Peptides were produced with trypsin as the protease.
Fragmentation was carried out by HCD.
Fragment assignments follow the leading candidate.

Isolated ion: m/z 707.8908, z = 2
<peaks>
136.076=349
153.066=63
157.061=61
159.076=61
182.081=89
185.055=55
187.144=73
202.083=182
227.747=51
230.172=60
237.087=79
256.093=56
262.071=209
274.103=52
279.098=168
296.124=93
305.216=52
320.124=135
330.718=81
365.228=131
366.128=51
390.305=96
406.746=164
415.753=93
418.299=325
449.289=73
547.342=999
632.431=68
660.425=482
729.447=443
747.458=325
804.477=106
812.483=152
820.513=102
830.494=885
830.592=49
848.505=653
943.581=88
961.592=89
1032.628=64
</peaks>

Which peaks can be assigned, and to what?
182.081: y1, 296.124: y2, 418.299: b1, 547.342: b2, 660.425: b3, 747.458: b4, 848.505: b5, 961.592: b6, 1032.628: b7, 279.098: y2-NH3, 366.128: y3-NH3, 729.447: b4-H2O, 830.494: b5-H2O, 943.581: b6-H2O, 390.305: a1, 632.431: a3, 820.513: a5, 159.076: AS internal, 202.083: SN internal, 136.076: imm. Y, 305.216: tag ion

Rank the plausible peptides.
(tmtpro)-IEISTIASNY
Match probability: 0.99

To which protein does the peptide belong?
Replication factor C subunit 3 (RFC3, P40938), residues 82 to 91.